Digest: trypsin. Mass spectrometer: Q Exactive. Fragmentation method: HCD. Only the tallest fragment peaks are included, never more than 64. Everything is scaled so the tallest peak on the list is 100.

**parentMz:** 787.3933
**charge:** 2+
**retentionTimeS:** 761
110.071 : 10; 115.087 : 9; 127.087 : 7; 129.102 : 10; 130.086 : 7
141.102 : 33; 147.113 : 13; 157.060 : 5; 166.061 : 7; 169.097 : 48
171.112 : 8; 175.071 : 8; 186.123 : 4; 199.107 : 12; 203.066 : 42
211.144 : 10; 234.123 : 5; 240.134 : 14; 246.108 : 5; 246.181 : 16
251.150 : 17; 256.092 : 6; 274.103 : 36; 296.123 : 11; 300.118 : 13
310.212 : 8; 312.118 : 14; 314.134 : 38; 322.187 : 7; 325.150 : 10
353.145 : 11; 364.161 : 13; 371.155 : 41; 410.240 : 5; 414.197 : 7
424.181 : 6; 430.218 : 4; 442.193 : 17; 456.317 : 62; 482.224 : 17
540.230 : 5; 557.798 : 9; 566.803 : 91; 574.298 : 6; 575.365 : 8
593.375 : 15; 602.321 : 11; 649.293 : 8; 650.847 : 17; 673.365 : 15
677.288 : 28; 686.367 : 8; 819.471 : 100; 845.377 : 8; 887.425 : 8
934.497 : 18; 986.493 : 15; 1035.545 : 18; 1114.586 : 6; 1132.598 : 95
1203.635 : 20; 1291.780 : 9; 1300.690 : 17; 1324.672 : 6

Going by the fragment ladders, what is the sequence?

The precursor has m/z 787.3933 and charge 2+, which gives a neutral mass of 1572.772 Da.

y series, read from the C-terminus, starting from water plus a proton (19.018):
y1 147.113: +128.095 = K
y2 246.181: +99.068 = V
y4 456.317: +210.136 = a gap consistent with L/I + P
y5 593.375: +137.058 = H
y7 819.471: +226.096 = a gap consistent with E + P
y8 934.497: +115.026 = D
y9 1035.545: +101.048 = T
y10 1132.598: +97.053 = P
y11 1203.635: +71.037 = A
y12 1300.690: +97.055 = P
Subtracting the last y ion from MH+: 273.09 = a stretch of undetermined residues

b series from the N-terminal end, starting value H+ (1.007):
b2 203.066: +202.059 = a gap consistent with A + M, or D + S
b3 274.103: +71.037 = A
b4 371.155: +97.052 = P
b5 442.193: +71.038 = A

Result: <202.059>APAPTD<226.096>H<210.136>VK, incomplete where a mass is shown.

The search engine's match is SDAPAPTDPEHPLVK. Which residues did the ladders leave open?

The gap of 202.059 is SD, calculated 202.059.
The gap of 226.096 is PE, calculated 226.095.
The gap of 210.136 is PL, calculated 210.137.
Calculated mass 1572.778 Da; observed 1572.772 Da.

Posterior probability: 99%
Peaks accounted for: y1 at 147.113 | y2 at 246.181 | y4 at 456.317 | y5 at 593.375 | y7 at 819.471 | y7++ at 410.240 | y8 at 934.497 | y9 at 1035.545 | y10 at 1132.598 | y10++ at 566.803 | y11 at 1203.635 | y11++ at 602.321 | y12 at 1300.690 | y12++ at 650.847 | y13++ at 686.367 | b2 at 203.066 | b3 at 274.103 | b4 at 371.155 | b5 at 442.193 | y1-H2O at 129.102 | y1-NH3 at 130.086 | y10-H2O at 1114.586 | y10-H2O++ at 557.798 | b3-H2O at 256.092 | b4-H2O at 353.145 | b5-H2O at 424.181 | a2 at 175.071 | a3 at 246.108 | a5 at 414.197 | int(AP-CO) at 141.102 | int(AP) at 169.097 | int(PT-CO) at 171.112 | int(PT) at 199.107 | int(PL) at 211.144 | int(APA) at 240.134 | int(PTD-H2O) at 296.123 | int(PLV) at 310.212 | int(PTD) at 314.134 | int(PEH) at 364.161 | int(PAPTD) at 482.224 | int(PTDPE) at 540.230 | int(PEHPL) at 574.298 | int(PEHPLV) at 673.365 | int(PTDPEH) at 677.288 | immonium H at 110.071